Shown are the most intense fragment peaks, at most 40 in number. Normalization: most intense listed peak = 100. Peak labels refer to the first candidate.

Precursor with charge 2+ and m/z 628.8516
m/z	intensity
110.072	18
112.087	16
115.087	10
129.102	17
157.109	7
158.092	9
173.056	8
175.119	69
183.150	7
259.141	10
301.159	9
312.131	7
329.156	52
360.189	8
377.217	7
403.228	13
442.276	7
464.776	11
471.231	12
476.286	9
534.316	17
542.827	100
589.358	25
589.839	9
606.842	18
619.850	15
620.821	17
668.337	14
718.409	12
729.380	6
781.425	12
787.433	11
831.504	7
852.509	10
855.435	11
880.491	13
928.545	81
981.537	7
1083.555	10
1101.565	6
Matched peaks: imm(R-NH3) 112.09, y1-H2O 157.11, y1-NH3 158.09, b2 173.06, y1 175.12, y2-NH3 259.14, a3 301.16, b3-NH3 312.13, b3 329.16, y3-NH3 360.19, y3 377.22, y8^2 464.78, y4 476.29, y9-NH3^2 534.32, y9^2 542.83, p-H2O^2 619.85, b6 668.34, y6 718.41, b7 781.43, y7 831.50, b8 880.49, y8 928.55, b9 981.54
Sequences that fit:
- GDRPLEIVTTR | almost certain
Chemical formula: C53H93N17O18
Explained intensity: 71%
Precursor neutral mass: 1255.689 Da
Stretches of unproven order: G1-D2

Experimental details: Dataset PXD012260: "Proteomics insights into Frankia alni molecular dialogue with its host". Species of origin: Frankia alni ACN14a. Sample details: strain: ACN14a. The digesting enzyme was trypsin. These spectra were measured on Q Exactive.